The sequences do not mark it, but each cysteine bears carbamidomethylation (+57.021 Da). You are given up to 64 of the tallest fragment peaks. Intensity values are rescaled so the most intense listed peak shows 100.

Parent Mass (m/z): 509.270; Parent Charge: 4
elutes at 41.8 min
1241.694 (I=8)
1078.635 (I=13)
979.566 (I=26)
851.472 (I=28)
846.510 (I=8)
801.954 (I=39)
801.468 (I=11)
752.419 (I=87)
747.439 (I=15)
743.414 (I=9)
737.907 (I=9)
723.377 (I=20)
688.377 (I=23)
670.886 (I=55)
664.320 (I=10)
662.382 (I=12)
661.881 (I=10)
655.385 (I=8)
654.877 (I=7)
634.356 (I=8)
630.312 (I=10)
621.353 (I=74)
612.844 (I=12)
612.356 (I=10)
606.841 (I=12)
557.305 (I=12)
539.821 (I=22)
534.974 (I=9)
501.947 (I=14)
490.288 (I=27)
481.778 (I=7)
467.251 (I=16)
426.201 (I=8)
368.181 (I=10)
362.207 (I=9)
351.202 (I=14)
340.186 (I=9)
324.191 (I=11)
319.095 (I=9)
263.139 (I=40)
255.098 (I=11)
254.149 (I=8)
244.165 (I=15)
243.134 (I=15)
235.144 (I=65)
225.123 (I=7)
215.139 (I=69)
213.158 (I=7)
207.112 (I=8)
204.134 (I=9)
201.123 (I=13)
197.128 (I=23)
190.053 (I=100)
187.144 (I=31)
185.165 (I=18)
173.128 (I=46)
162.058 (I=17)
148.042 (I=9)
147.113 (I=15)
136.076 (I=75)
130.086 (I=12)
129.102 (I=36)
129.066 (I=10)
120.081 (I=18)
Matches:
1. (+42.01)-M(+15.99)EIVYVYVKKRSEFGK: 99%
Formula: C94H148N22O26S; Intensity explained: 77%; Bond coverage: 13 of 15; Protein: Dynein axonemal intermediate chain 2 (DNAI2, Q9GZS0); Position in protein: 1-16; Species: Homo sapiens; Residues the ladder does not order: R11-E13
Explained peaks:
y1 147.113
y2 204.134
y3 351.202
y6 723.377
y7 851.472
y8 979.566
y8++ 490.288
y9 1078.635
y9++ 539.821
y10 1241.694
y10++ 621.353
y11++ 670.886
y12++ 752.419
y12+++ 501.947
y13++ 801.954
y13+++ 534.974
b1 190.053
b2 319.095
y1-H2O 129.102
y1-NH3 130.086
y8-NH3++ 481.778
y10-NH3++ 612.844
y11-H2O++ 661.881
y12-H2O++ 743.414
b2-CH4SO 255.098
b3-CH4SO 368.181
b4-CH4SO 467.251
b5-CH4SO 630.312
a1 162.058
internal-IV-CO 185.165
internal-IV 213.158
internal-EI-CO 215.139
internal-EI-H2O 225.123
internal-VY-CO 235.144
internal-EI 243.134
internal-VY 263.139
internal-VYV 362.207
internal-YVY 426.201
Imm-F 120.081
Imm-Y 136.076
y11-H2O++ isotope 662.382

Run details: In terms of species, the sample is from Homo sapiens. Protein cleavage by trypsin. Fragmentation technique: HCD.